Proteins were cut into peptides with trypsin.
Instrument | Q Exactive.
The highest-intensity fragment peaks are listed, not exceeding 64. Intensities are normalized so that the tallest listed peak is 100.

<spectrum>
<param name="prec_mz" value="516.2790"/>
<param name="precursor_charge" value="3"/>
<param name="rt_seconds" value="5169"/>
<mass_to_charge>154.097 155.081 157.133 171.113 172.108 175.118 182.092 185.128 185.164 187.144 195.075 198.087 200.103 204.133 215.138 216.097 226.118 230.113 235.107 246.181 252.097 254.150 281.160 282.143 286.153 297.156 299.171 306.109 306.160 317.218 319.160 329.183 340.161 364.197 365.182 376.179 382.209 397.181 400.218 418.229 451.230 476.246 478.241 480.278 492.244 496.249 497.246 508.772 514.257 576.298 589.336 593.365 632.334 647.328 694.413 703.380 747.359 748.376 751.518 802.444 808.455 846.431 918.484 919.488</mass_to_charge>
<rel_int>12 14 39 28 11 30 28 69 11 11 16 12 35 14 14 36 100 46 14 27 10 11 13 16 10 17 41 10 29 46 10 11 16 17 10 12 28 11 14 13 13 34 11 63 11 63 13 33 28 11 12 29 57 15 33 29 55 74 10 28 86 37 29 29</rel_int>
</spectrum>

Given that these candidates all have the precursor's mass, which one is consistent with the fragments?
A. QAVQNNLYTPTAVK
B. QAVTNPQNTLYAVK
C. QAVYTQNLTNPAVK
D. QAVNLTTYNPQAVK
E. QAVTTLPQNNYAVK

B = QAVTNPQNTLYAVK.

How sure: 99%
Explained peaks:
m/z 246.18: y2
m/z 317.22: y3
m/z 480.28: y4
m/z 593.37: y5
m/z 694.41: y6
m/z 808.46: y7
m/z 200.10: b2
m/z 299.17: b3
m/z 400.22: b4
m/z 514.26: b5
m/z 919.49: y8-NH3
m/z 508.77: y9-NH3++
m/z 182.09: b2-H2O
m/z 281.16: b3-H2O
m/z 282.14: b3-NH3
m/z 382.21: b4-H2O
m/z 496.25: b5-H2O
m/z 172.11: a2
m/z 329.18: internal NTL
m/z 340.16: internal NPQ
m/z 492.24: internal NTLY